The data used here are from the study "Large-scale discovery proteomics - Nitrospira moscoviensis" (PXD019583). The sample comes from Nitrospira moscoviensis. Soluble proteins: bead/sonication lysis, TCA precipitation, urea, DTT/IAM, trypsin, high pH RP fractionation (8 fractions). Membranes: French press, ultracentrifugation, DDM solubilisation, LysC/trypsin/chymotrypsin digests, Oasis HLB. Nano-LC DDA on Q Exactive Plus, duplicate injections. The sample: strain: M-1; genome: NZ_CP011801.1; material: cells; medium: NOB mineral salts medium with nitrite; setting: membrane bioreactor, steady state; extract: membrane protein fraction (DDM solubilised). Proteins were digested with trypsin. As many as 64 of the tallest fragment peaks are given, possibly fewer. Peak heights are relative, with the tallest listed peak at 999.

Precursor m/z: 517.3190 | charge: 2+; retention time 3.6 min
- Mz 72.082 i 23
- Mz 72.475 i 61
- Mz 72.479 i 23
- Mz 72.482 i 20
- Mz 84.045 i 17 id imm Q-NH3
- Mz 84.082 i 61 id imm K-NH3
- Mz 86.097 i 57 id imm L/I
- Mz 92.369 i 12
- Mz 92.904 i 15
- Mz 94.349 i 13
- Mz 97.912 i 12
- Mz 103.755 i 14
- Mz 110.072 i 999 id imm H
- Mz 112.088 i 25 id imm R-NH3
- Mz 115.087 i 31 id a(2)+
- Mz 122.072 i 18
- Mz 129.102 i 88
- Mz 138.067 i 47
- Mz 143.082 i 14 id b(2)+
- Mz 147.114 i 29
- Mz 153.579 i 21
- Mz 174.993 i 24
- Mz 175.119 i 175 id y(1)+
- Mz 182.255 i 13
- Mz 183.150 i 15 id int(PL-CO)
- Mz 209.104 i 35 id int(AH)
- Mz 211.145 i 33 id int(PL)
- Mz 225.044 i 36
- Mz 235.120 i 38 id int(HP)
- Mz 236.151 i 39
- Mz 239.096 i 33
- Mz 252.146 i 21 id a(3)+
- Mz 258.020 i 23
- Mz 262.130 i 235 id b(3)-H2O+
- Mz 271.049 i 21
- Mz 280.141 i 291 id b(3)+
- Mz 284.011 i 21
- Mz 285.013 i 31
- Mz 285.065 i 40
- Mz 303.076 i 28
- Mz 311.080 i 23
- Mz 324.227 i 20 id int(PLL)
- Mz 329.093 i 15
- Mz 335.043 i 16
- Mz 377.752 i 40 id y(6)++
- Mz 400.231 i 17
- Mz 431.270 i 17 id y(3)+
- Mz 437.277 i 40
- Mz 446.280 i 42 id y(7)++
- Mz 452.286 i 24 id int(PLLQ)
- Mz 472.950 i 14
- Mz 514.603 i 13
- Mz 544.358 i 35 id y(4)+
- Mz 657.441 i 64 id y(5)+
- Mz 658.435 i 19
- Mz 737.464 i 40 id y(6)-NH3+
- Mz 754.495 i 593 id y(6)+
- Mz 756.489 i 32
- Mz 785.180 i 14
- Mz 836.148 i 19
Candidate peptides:
1. AAHPLLQKR | 99%
Modifications: none | Molecular formula: C46H80N16O11 | Calculated mass: 1032.6192 Da | Mass error: +4.1 ppm | Explained intensity: 76% | Protein match: ATP synthase gamma chain (atpG, A0A0K2G6Y5) | Residues: 63-71 | Observed mass: 1032.623 Da | Order taken from the database: Q7-K8